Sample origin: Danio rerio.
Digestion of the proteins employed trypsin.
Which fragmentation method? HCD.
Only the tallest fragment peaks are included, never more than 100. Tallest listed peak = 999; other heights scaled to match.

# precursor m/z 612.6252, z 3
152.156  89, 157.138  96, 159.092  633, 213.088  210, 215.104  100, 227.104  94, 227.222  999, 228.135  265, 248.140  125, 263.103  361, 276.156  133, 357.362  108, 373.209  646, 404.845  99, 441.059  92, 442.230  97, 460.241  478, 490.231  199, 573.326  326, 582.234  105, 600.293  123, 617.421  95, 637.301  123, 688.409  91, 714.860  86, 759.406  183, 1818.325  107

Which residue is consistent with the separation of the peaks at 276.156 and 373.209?
A difference of 97.053 is observed; it matches proline (P), residue mass 97.053.

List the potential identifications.
  FDVQFPDNNWLSPEK [0.99]

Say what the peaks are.
imm. W 159.092; int(PD) 213.088; int(DV) 215.104; int(PE) 227.104; int(VQ) 228.135; b2+ 263.103; y2+ 276.156; y3+ 373.209; y4-H2O+ 442.230; y4+ 460.241; b4+ 490.231; y5+ 573.326; y10++ 600.293; b5+ 637.301; y6+ 759.406

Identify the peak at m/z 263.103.
That's b2+ at m/z 263.103, in other words the first 2 residues (FD), charge 1+.